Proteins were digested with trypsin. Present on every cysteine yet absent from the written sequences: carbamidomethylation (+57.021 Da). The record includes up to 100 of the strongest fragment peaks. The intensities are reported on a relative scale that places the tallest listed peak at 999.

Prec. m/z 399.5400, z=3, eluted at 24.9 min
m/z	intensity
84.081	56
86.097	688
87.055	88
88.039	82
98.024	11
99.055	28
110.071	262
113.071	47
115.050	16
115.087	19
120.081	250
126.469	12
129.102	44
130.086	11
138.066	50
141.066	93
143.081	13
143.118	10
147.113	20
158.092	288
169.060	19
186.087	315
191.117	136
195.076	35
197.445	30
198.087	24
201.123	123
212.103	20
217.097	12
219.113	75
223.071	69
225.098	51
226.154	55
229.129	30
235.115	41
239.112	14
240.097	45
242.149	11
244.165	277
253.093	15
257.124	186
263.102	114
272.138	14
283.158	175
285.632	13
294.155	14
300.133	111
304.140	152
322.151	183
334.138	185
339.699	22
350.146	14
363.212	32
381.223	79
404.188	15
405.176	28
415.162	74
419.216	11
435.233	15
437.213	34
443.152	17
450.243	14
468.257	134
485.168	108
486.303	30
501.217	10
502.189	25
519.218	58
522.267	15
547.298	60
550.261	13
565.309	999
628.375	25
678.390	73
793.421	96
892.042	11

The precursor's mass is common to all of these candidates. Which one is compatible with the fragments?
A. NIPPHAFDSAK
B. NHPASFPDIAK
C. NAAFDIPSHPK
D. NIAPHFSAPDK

C, NAAFDIPSHPK.

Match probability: 99%
Ions assigned:
y1: 147.113
y2: 244.165
y3: 381.223
y3^2+: 191.117
y4: 468.257
y5: 565.309
y5^2+: 283.158
y6: 678.390
y6^2+: 339.699
y7: 793.421
b2: 186.087
b3: 257.124
b4: 404.188
b5: 519.218
y1-H2O: 129.102
y1-NH3: 130.086
y2-H2O: 226.154
y3-H2O: 363.212
y4-H2O: 450.243
y5-H2O: 547.298
b2-NH3: 169.060
b3-H2O: 239.112
b3-NH3: 240.097
b5-NH3: 502.189
a1: 87.055
a2: 158.092
a3: 229.129
int. AA-CO: 115.087
int. AA: 143.081
int. AF: 219.113
int. SH: 225.098
int. FD: 263.102
int. PSH-H2O: 304.140
int. PSH: 322.151
int. AFD: 334.138
int. AAFD: 405.176
int. IPSH: 435.233
immonium K-NH3: 84.081
immonium L/I: 86.097
immonium D: 88.039
immonium H: 110.071
immonium F: 120.081